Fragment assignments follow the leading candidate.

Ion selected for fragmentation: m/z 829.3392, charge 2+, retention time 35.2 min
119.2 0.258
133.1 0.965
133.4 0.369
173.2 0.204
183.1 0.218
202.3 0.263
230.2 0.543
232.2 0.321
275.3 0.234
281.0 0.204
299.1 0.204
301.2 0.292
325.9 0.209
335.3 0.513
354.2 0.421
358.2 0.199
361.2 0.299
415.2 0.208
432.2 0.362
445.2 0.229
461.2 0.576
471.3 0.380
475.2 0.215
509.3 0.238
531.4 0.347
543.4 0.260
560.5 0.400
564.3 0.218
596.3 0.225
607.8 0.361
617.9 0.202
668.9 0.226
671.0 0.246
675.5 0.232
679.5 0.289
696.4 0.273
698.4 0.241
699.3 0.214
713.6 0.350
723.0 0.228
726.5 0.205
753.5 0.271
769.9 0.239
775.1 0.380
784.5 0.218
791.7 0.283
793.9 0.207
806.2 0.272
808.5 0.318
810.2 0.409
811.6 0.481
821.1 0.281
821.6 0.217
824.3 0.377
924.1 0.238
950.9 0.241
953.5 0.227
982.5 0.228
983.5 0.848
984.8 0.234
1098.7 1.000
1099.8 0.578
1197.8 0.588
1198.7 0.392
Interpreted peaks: y2 +C(cam)R = 335.3, y5 +TYN = 713.6, y8 +GVN = 983.5, y9 +D = 1098.7, y10 +V = 1197.8, y11^2 +C(cam) = 679.5, b2 +N(deam)G = 173.2, b3 +G = 230.2, b4 +A = 301.2, b5 +C(cam) = 461.2, b6 +V = 560.5, b7 +D = 675.5, y5-NH3 = 696.4, b6-NH3 = 543.4, a3 = 202.3, y9+i = 1099.8, y10+i = 1198.7
Assignment: N(deam)GGAC(cam)VDGVNTYNC(cam)R (very strong)
Modified residues: deamidation on N1, carbamidomethylation on C5 and carbamidomethylation on C14; Molecular formula: C64H100N22O26S2; Backbone bonds with an ion: 8 of 14; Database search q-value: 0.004; Residues the ladder does not order: N1-G2, G8-N10, T11-N13, C14-R15

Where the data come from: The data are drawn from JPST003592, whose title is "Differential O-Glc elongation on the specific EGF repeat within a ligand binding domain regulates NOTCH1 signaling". Species in the dataset: Homo sapiens and Mus musculus. Digestion enzyme: trypsin. Instrument = Orbitrap Fusion; fragmentation = HCD. Expect fragment mass errors of up to 0.5 m/z.